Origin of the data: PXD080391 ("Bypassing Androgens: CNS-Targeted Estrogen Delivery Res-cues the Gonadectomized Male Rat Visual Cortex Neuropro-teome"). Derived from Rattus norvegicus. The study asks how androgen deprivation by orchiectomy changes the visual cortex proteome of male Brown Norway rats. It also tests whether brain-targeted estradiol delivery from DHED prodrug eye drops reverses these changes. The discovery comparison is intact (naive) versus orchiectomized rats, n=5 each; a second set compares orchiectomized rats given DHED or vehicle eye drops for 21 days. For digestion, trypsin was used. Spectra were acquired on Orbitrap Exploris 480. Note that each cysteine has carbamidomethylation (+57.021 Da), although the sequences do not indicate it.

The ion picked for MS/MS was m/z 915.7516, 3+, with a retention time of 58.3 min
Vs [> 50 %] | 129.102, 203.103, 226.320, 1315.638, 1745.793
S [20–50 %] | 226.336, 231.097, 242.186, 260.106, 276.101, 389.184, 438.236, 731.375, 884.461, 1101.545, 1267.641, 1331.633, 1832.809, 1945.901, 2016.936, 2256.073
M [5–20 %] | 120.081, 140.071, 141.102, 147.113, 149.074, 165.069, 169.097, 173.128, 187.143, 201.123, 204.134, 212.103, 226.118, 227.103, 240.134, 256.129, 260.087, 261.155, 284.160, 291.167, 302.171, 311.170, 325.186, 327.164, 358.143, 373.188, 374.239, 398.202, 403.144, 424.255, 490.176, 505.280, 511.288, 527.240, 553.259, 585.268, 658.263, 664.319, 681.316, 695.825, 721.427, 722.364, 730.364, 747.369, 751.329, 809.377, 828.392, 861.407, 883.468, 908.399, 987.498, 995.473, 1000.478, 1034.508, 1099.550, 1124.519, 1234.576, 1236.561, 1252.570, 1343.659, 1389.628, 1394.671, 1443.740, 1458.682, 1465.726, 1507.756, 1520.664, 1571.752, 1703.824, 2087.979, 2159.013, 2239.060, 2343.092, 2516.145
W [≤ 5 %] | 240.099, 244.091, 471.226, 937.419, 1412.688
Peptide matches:
1) TEGDSPAAALSPQMHQESVQQDFSGK, firm
Modified residues: none | Mass error: -0.7 ppm | Intensity explained: 43% | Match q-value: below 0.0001 | Neutral mass: 2744.233 Da | Stretches of unproven order: T1-E2, G3-D4, P12-Q13, S18-V19
Annotation:
- Imm-F, 120.081
- y1-H2O, 129.102
- y1, 147.113
- a2, 203.103
- y2, 204.134
- b2, 231.097
- internal PAA, 240.134
- internal SPA, 256.129
- internal GDS, 260.087
- y3, 291.167
- internal PAAA, 311.170
- internal SPAA, 327.164
- b4, 403.144
- internal PAAAL, 424.255
- y4, 438.236
- b5, 490.176
- internal PAAALS, 511.288
- y5, 553.259
- b7, 658.263
- y6, 681.316
- y7, 809.377
- y16-NH3 2+, 908.399
- y9, 995.473
- y10, 1124.519
- y11-H2O, 1234.576
- y11, 1252.570
- y12, 1389.628
- y13, 1520.664
- y15, 1745.793
- y16, 1832.809
- y17, 1945.901
- y18, 2016.936
- y19, 2087.979
- y20, 2159.013
- y21-NH3, 2239.060
- y21, 2256.073
- y22, 2343.092
Further peaks fit a co-eluting peptide: M[Oxidation]QLKPMEINPEMLNK (2+), giving y2 261.155, b2 276.101, y3 374.239, b3 389.184, y4 505.280, y6 731.375, b8 987.498, b9 1101.545, y11 1315.638, b12 1458.682, b13 1571.752